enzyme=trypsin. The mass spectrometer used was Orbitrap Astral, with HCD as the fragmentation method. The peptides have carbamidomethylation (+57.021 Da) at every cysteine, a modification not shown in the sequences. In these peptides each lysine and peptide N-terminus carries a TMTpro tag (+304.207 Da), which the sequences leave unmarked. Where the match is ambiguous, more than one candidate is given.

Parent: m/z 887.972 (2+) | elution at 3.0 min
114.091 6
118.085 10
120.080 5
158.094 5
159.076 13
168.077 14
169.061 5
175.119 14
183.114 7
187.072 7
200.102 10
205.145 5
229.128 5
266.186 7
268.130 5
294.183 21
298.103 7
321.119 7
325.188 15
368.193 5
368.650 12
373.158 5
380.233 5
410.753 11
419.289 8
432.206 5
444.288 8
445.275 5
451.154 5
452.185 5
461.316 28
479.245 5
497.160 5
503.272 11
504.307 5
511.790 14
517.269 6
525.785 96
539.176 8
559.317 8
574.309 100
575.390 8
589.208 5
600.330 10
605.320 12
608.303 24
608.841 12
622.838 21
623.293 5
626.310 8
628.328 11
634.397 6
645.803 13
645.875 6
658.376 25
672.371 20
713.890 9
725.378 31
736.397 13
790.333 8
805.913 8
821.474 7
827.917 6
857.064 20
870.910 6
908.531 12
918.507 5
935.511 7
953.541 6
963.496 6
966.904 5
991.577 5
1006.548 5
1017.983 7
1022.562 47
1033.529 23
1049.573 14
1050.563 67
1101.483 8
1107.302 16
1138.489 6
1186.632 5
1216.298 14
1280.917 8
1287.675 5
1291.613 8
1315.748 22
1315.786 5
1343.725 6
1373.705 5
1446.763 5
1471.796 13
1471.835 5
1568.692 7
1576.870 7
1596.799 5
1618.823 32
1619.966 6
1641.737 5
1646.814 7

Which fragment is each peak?
118.085 y1+ +V
432.206 y4+ +QGE
628.328 y6+ +PV
725.378 y7+ +P
461.316 b1+ +R
1050.563 b6+
525.785 b6++
574.309 b7++ +P
622.838 b8++ +P
1343.725 b9+ +V
672.371 b9++
1471.796 b10+ +Q
736.397 b10++
918.507 b5-H2O+
1033.529 b6-NH3+
517.269 b6-NH3++
1022.562 a6+
1315.748 a9+
325.188 internal PVQ
608.303 internal PPVQGE

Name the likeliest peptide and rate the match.
1. RPQYSNPPVQGEV - 99%

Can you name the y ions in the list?
y1, y4, y6 and y7.

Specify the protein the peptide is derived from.
Y-box-binding protein 1 (YBX1, P67809), residues 205 to 217.

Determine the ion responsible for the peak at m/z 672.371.
m/z 672.371 corresponds to b9++, i.e. the first 9 residues (RPQYSNPPV), charge 2+.

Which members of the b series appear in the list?
b1, b6, b7, b8, b9 and b10.